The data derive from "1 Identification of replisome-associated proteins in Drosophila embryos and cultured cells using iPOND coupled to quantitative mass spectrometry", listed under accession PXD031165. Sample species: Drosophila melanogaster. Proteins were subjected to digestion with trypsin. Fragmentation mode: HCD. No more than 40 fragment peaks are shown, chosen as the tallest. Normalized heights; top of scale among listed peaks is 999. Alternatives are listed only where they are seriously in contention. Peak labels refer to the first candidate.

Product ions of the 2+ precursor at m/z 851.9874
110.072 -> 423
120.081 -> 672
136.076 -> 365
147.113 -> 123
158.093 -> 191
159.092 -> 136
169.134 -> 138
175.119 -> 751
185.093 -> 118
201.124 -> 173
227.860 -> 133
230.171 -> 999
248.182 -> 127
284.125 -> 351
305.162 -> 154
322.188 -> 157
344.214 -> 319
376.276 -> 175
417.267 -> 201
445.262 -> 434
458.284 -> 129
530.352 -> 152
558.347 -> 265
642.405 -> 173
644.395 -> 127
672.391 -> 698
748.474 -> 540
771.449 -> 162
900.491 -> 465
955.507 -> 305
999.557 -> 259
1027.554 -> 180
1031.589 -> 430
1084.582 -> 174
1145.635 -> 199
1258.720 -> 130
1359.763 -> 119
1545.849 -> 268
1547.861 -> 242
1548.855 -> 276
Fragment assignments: 175.119 (y1+ +R) | 322.188 (y2+ +F) | 748.474 (y6+) | 1031.589 (y9+ +PAD) | 1145.635 (y10+ +N) | 1258.720 (y11+ +L) | 1359.763 (y12+ +T) | 344.214 (b1+ +[TMT6plex]-N) | 445.262 (b2+ +T) | 558.347 (b3+ +L) | 672.391 (b4+ +N) | 955.507 (b7+ +PAD) | 158.093 (y1-NH3+) | 305.162 (y2-NH3+) | 417.267 (a2+) | 530.352 (a3+) | 644.395 (a4+) | 201.124 (int. TV) | 284.125 (int. PAD) | 120.081 (immonium F) | 230.171 (whole tag)
Interpretation: [TMT6plex]-NTLNPADITVLFR
Probability: 99%
Next best: none in contention
Mods: a TMT 6/10/11-plex tag on the N-terminus
Monoisotopic mass: 1701.9617 Da
Explained intensity: 64%
Cleavages seen: 7 of 12
Stretches of unproven order: P5-D7, I8-L11